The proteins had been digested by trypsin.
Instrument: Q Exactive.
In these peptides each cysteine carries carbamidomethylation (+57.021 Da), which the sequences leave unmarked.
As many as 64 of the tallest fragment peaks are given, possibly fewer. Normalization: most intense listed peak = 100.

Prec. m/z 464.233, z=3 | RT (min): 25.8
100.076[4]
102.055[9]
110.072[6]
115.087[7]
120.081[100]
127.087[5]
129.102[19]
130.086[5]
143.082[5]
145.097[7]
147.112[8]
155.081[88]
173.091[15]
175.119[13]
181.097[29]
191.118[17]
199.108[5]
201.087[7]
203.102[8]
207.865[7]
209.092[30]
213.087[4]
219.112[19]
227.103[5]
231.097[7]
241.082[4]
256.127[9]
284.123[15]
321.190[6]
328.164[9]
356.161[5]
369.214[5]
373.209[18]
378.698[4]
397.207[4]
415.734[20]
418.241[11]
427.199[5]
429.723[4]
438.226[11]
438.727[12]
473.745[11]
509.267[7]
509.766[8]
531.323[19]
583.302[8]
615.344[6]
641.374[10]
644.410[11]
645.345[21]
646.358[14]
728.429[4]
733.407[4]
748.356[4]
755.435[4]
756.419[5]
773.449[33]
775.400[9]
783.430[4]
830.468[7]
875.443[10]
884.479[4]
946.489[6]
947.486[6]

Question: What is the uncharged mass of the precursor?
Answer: The m/z less the proton mass (1.00728), all multiplied by 3, is 1389.677 Da.

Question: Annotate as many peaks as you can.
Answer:
147.112: y1 +K
373.209: y3 +PE
875.443: y8
438.226: y8²⁺
946.489: y9 +A
473.745: y9²⁺
509.267: y10²⁺ +A
227.103: b2 +EP
129.102: y1-H2O
130.086: y1-NH3
378.698: y7-H2O²⁺
209.092: b2-H2O
356.161: b3-H2O
427.199: b4-H2O
102.055: a1
199.108: a2
120.081: immonium F
438.727: y8²⁺ 13C
509.766: y10²⁺ 13C
947.486: y9 13C

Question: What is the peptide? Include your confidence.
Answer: EPFAATEGSKPEK (prob. 99%)

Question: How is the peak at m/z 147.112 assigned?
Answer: The signal at m/z 147.112 corresponds to y1, namely the last residue (K), charge 1+.

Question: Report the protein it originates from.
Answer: Peptide hydrolase (RAM_45445, A0A9R0P799), residues 111 to 123.